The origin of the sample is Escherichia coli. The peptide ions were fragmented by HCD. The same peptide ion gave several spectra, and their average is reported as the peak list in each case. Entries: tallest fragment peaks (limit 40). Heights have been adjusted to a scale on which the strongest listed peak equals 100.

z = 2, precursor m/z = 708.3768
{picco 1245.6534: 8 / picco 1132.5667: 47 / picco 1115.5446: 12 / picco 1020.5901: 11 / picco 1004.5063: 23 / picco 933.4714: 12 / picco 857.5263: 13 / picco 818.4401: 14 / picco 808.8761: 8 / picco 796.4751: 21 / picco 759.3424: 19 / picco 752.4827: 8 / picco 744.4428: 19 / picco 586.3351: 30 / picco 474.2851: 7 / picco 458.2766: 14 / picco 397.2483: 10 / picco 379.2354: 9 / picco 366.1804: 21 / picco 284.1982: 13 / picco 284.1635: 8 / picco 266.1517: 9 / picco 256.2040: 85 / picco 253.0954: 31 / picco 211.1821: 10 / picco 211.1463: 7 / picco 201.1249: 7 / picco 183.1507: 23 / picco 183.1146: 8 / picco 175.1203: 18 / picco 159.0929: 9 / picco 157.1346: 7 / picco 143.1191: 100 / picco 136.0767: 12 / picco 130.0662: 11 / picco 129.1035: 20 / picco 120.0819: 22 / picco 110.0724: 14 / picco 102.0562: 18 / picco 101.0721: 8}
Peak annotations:
m/z 101.07: imm. Q
m/z 143.12: a1
m/z 159.09: imm. W
m/z 175.12: y1
m/z 256.20: a2
m/z 284.20: b2
m/z 474.29: y3
m/z 818.44: y6
m/z 933.47: y7
m/z 1004.51: y8
m/z 1115.54: y9-NH3
m/z 1132.57: y9
m/z 1245.65: y10
Best hit: [Carbamidomethyl]-LIQADC[Carbamidomethyl]LAWLR
How sure: 99%
Next best: n/a
PTMs: carbamidomethylation on the N-terminus and carbamidomethylation on C6; Calculated monoisotopic mass: 1414.7391 Da; Share of listed intensity explained: 48%; Protein match: Ribosomal RNA large subunit methyltransferase K/L (rlmL, P75864); Position in protein: 593-603; Organism: Escherichia coli; Residues the ladder does not order: C6-A8, W9-L10